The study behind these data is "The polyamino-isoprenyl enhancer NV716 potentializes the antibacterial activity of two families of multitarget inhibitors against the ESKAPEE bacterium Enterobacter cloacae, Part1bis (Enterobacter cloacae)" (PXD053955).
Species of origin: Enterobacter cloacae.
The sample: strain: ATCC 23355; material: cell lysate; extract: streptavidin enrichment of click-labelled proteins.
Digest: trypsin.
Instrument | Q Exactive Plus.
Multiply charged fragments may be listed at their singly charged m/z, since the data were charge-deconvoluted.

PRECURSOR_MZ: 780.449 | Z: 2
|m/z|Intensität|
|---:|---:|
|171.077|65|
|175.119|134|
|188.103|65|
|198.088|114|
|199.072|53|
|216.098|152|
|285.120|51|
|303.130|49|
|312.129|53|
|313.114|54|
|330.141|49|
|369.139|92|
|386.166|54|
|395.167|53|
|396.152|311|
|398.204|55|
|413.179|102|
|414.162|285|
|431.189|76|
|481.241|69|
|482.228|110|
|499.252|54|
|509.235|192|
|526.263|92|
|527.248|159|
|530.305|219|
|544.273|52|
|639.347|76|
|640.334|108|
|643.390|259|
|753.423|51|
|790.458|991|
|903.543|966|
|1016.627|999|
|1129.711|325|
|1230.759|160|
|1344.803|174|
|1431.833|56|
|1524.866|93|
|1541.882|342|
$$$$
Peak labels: y1 (175.119), y4 (530.305), y5 (643.390), y6 (790.458), y7 (903.543), y8 (1016.627), y9 (1129.711), y10 (1230.759), y11 (1344.803), y12 (1431.833), b2 (216.098), b3 (330.141), b4 (431.189), b5 (544.273), b2-H2O (198.088), b2-NH3 (199.072), b3-H2O (312.129), b3-NH3 (313.114), b4-H2O (413.179), b4-NH3 (414.162), b5-H2O (526.263), b5-NH3 (527.248), b6-H2O (639.347), b6-NH3 (640.334), b7-NH3 (753.423), a2 (188.103), SNT-H2O internal (285.120), SNT internal (303.130)
Putative peptide: QSNTLLIFINQIR, 0.99
Elemental formula: C70H118N20O20
Monoisotopic mass: 1558.8831 Da
Intensity explained: 80%
Bonds covered: 10 of 12
Protein: Protein RecA (recA, A0AB37VF55)
Protein's organism: Enterobacter cloacae
Neutral mass: 1558.883 Da